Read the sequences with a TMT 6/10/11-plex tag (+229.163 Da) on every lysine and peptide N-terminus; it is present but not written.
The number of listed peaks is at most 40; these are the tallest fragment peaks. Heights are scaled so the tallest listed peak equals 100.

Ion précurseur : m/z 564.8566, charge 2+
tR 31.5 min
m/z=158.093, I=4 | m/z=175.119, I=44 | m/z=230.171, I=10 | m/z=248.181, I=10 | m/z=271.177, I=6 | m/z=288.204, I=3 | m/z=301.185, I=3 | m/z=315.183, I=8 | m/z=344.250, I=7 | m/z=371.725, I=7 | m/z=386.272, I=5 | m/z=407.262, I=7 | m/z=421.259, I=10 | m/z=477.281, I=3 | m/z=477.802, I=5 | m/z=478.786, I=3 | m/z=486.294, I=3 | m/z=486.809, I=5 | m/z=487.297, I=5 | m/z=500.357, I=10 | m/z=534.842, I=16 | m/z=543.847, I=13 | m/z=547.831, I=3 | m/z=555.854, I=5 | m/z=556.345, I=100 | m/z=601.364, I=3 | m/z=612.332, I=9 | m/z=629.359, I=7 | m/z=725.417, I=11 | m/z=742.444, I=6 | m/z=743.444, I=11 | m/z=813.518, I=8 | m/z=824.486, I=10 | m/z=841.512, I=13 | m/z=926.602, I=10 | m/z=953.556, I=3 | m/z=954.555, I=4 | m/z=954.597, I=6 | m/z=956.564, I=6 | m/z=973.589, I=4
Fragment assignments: 158.09 = y1-NH3, 175.12 = y1, 230.17 = cleaved tag, 271.18 = y2-NH3, 288.20 = y2, 371.73 = b4^2, 386.27 = b1, 421.26 = b5^2, 477.80 = b6^2, 500.36 = y4, 555.85 = prec-H2O^2, 556.35 = prec-NH3^2, 601.36 = a3, 612.33 = b3-NH3, 629.36 = b3, 725.42 = b4-NH3, 742.44 = b4, 743.44 = y6, 813.52 = a5, 824.49 = b5-NH3, 841.51 = b5, 926.60 = a6, 954.60 = b6
Peptide call: RNELVIR
Estimated probability: 70%
Other contenders: RNELVLR (20%)
The I/L forms fit the peaks equally well.
Measured neutral mass: 1127.699 Da

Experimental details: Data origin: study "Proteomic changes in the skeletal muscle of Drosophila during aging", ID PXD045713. Species: Drosophila melanogaster. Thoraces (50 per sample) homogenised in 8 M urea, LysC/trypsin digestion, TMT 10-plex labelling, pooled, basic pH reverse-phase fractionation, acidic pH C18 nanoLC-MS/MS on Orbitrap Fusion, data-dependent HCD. Sample conditions: run type: fraction series; strain: w1118; material: thorax (skeletal muscle), male; mixed conditions: age 1 week and 8 weeks; fraction: 14. Protein digestion was performed with trypsin. Note that the data were acquired on Orbitrap Fusion with HCD fragmentation.